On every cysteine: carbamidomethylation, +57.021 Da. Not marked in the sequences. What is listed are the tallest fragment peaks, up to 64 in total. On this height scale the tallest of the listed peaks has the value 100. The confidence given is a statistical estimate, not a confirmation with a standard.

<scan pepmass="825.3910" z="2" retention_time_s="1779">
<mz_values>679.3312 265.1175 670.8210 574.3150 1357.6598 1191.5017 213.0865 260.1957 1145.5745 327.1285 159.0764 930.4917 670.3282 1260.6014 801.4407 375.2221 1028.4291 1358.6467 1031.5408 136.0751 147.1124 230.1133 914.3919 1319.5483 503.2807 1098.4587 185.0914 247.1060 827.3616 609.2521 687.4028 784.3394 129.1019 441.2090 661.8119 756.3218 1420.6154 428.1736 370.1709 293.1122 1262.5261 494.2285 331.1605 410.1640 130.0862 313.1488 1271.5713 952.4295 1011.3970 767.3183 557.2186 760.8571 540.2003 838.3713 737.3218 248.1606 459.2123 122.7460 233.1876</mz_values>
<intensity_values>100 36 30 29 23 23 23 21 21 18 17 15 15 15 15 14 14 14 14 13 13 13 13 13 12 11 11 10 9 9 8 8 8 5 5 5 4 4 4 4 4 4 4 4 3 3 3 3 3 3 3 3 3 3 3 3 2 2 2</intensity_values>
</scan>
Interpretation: EYPDNTENIAQDLK [90%]
Mods: none
Formula: C70H108N18O28
Theoretical neutral mass: 1648.7580 Da
Cleavages seen: 13 of 13
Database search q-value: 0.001
Matched peaks: {"679.3312": "y12^2", "265.1175": "a2", "670.8210": "y12-NH3^2", "574.3150": "y5", "1357.6598": "y12", "213.0865": "int PD", "260.1957": "y2", "1145.5745": "y10", "327.1285": "int PDN", "930.4917": "y8", "670.3282": "y12-H2O^2", "1260.6014": "y11", "801.4407": "y7", "375.2221": "y3", "1031.5408": "y9", "136.0751": "imm. Y", "147.1124": "y1", "503.2807": "y4", "185.0914": "int PD-CO", "687.4028": "y6", "129.1019": "y1-H2O", "428.1736": "int PDNT", "293.1122": "b2", "130.0862": "y1-NH3", "557.2186": "int PDNTE", "760.8571": "y13^2"}
Probably co-isolated: TGATGAYNSAFDDMTK, charge 2, m/z 825.36; its peaks: b2 159.0764, b3 230.1133, y2 248.1606, b4 331.1605, y4 494.2285, y5 609.2521, y6 756.3218, y7 827.3616, y8 914.3919, y9 1028.4291, y10 1191.5017, y11 1262.5261, y12 1319.5483

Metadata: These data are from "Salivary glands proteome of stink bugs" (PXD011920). Comparative proteomics of salivary glands from two phytophagous stink bugs, the invasive brown marmorated stink bug and the native southern green stink bug, to characterise salivary proteins potentially involved in plant-insect interactions. Salivary glands were dissected from mature females of each species and analysed by LC-MS/MS. Sample conditions: material: salivary glands (mature females); extract: soluble protein, trypsin digest. Proteolysis was carried out with trypsin. The instrument used was Q Exactive Plus.